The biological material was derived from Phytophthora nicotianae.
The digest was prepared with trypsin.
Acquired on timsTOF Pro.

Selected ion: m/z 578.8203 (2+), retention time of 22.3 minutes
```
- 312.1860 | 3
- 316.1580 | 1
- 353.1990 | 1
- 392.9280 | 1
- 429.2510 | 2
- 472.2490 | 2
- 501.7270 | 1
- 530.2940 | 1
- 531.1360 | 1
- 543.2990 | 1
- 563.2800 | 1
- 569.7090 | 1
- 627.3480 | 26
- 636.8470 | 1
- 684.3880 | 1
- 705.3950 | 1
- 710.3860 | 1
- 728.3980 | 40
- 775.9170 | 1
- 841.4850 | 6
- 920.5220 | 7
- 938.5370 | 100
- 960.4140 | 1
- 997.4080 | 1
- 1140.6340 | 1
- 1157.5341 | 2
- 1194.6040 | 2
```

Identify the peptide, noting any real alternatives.
AFPITPPQASK
Posterior probability: 0.99

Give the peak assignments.
429.2510 -> b4, 530.2940 -> b5, 543.2990 -> y10++, 627.3480 -> b6, 710.3860 -> y7-H2O, 728.3980 -> y7, 841.4850 -> y8, 920.5220 -> y9-H2O, 938.5370 -> y9

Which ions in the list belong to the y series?
y7, y8, y9 and y10.

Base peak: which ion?
The ion y9 accounts for m/z 938.5370: the last 9 residues (PITPPQASK), charge 1+.

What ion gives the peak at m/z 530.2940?
The annotation at m/z 530.2940 is b5, which stands for the first 5 residues (AFPIT), charge 1+.

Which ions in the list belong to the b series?
b4, b5 and b6.